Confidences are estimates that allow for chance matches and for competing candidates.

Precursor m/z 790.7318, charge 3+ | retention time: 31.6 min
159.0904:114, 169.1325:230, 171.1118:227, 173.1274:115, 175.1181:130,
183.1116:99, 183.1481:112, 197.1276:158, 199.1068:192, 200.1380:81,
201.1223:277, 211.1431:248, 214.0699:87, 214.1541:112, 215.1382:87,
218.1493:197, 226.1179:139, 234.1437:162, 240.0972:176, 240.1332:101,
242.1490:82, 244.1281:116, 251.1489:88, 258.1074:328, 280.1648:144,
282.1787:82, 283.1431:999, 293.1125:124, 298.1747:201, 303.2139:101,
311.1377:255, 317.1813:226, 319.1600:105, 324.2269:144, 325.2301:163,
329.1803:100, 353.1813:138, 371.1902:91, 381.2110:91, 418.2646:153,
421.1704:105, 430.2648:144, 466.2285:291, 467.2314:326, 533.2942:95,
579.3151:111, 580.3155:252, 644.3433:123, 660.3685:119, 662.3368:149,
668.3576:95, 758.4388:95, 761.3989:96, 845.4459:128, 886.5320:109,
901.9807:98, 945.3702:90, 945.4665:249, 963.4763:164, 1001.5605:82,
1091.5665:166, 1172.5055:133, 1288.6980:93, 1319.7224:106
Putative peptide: FYEQILENNKKW(+15.99)VEDSLAK
Probability: 0.90
Competing matches: none close
Modified residues: oxidation on W12 | Formula: C108H164N26O34 | Intensity explained: 37% | Bond coverage: 11 of 18 | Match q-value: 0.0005 | From protein: Carbonic anhydrase 2 (Fjoh_4763, A5FAL3) | Residues: 4-22 | Protein's organism: Flavobacterium johnsoniae | Neutral mass: 2369.174 Da | Residues the ladder does not order: F1-Y2, L6-K10, S16-L17, A18-K19
Assignments: {"imm W": 159.0904, "y2-H2O": 200.1380, "y2-NH3": 201.1223, "y2": 218.1493, "a2": 283.1431, "b2": 311.1377, "int(EQI-H2O)": 353.1813, "int(EQI)": 371.1902, "y7^2": 381.2110, "y4": 418.2646, "int(YEQ)": 421.1704, "y5": 533.2942, "y16^3": 644.3433, "y6": 662.3368, "y7": 761.3989, "y14^2": 845.4459, "y15^2": 901.9807, "y8-H2O": 945.4665, "y8": 963.4763, "y9": 1091.5665}

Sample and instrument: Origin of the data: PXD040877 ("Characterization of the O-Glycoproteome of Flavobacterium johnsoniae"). Sample source (organism): Flavobacterium johnsoniae UW101. Cells fractionated into membrane, soluble and culture fluid; SDS-PAGE, 12 gel bands excised, in-gel trypsin digestion; label-free LC-MS/MS on Orbitrap Fusion Lumos. Experimental condition: strain: UW101; material: soluble fraction; extract: SDS-PAGE gel bands, trypsin digest. For digestion, trypsin was used. Mass spectrometer: Orbitrap Fusion Lumos.